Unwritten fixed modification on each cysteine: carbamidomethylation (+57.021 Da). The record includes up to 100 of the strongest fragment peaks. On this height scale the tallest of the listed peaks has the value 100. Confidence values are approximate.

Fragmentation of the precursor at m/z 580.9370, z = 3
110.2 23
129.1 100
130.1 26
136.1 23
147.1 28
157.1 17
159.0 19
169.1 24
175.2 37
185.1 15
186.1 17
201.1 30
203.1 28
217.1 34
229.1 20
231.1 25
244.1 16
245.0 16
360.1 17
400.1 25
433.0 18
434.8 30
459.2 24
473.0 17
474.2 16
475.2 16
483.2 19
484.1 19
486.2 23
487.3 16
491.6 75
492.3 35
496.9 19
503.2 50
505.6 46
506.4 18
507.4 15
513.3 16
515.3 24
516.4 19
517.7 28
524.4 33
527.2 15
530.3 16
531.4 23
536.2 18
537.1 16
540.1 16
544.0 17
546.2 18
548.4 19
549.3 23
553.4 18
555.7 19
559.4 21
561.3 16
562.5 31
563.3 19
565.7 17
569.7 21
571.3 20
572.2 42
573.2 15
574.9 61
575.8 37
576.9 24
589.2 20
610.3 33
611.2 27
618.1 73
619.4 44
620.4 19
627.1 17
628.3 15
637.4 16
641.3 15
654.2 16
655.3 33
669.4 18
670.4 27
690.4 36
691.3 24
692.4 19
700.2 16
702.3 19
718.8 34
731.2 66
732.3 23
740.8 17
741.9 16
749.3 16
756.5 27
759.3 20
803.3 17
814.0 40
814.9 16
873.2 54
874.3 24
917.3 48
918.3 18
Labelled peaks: 129.1 [a1], 159.0 [imm W], 175.2 [y1], 434.8 [y7^2], 491.6 [y9^2], 503.2 [y4], 505.6 [b9^2], 562.5 [b10^2], 574.9 [p-H2O^3], 618.1 [y5], 655.3 [b12^2], 731.2 [y6], 732.3 [y6 13C], 759.3 [b6], 873.2 [b8], 874.3 [b8 13C]
Proposed peptide: RQQGCEGGHLDAAWR (very strong, 99%)
Elemental formula: C71H109N27O23S
Backbone bonds with an ion: 7 of 14
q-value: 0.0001
Observed mass: 1739.789 Da

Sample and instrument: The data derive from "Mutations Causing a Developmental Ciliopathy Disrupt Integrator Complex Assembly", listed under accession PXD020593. The study covers Drosophila melanogaster and Homo sapiens. Conditions of this sample: strain: S2. Proteolytic enzyme: trypsin. Instrument of acquisition: Orbitrap Fusion. Fragment tolerance: 0.5 m/z.